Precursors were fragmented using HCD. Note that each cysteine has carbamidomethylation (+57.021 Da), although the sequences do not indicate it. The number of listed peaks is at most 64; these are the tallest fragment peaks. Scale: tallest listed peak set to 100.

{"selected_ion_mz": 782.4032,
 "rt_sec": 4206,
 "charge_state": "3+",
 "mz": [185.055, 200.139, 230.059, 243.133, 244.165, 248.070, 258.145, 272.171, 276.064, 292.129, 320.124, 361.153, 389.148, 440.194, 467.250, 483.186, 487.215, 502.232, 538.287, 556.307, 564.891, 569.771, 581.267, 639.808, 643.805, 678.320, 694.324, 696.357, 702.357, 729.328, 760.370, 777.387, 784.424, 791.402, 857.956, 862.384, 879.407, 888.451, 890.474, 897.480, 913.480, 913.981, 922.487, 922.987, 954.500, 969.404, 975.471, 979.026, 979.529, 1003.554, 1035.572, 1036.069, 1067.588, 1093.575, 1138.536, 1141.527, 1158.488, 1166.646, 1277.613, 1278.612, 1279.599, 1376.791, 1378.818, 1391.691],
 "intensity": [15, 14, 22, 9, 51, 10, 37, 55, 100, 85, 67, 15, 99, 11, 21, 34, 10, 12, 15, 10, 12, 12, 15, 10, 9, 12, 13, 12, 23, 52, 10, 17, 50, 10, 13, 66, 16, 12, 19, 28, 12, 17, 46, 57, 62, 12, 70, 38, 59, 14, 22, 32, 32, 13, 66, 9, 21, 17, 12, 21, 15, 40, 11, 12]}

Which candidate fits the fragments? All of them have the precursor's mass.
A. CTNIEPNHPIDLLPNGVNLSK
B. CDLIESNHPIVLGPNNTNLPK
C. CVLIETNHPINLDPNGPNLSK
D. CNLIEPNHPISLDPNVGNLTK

The answer is B, CDLIESNHPIVLGPNNTNLPK. Number of matched b and y ions: 0 for A, 18 for B, 1 for C and 3 for D.

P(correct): 99%
Fragment ions: 244.17 (y2) | 248.07 (a2) | 276.06 (b2) | 361.15 (a3) | 389.15 (b3) | 502.23 (b4) | 581.27 (b10-H2O^2) | 639.81 (b11^2) | 696.36 (b12^2) | 857.96 (y16^2) | 897.48 (y8) | 913.48 (y17-H2O^2) | 913.98 (y17-NH3^2) | 922.49 (y17^2) | 922.99 (y17^2 isotope) | 954.50 (y9) | 969.40 (b8) | 979.03 (y18^2) | 979.53 (y18^2 isotope) | 1035.57 (y19^2) | 1036.07 (y19^2 isotope) | 1067.59 (y10) | 1166.65 (y11) | 1278.61 (b11) | 1376.79 (y13) | 1391.69 (b12)